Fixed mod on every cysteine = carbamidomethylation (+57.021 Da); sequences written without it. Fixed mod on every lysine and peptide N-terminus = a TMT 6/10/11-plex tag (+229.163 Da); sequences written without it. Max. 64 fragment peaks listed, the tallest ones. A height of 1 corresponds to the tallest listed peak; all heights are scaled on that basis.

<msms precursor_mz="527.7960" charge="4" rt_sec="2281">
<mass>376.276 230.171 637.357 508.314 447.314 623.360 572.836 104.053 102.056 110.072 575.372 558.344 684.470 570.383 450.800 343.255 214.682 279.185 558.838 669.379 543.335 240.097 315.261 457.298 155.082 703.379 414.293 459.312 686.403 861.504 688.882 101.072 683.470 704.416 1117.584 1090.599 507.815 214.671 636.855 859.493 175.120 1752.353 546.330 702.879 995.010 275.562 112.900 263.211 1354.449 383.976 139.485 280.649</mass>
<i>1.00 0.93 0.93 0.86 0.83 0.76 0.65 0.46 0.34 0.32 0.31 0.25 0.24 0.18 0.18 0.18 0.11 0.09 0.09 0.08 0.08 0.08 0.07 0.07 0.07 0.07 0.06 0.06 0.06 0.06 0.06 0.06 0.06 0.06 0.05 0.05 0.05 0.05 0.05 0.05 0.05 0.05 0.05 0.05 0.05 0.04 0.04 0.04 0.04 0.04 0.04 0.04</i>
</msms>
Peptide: LAEKDEEMEQAK
Match probability: 99%
Modified residues: only the fixed ones
Elemental formula: C82[13C]12H157N18[15N]3O30S
Bond coverage: 11 of 11
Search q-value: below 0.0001
Order not shown by the fragments: none
Fragment assignments: y1 at 376.276; y2 at 447.314; y3 at 575.372; y4 at 704.416; b1 at 343.255; b2 at 414.293; b3 at 543.335; b4^2 at 450.800; b5^2 at 508.314; b6^2 at 572.836; b7^2 at 637.357; b8^2 at 702.879; y3-NH3 at 558.344; y4-H2O at 686.403; a1 at 315.261; immonium Q at 101.072; immonium E at 102.056; immonium M at 104.053; cleaved tag at 230.171; b8^2 isotope at 703.379

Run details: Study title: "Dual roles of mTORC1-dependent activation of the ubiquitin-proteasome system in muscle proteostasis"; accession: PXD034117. Species sampled: Mus musculus. Experimental condition: material: skeletal muscle. Protease: trypsin. Tandem mass spectra were obtained on Q Exactive HF.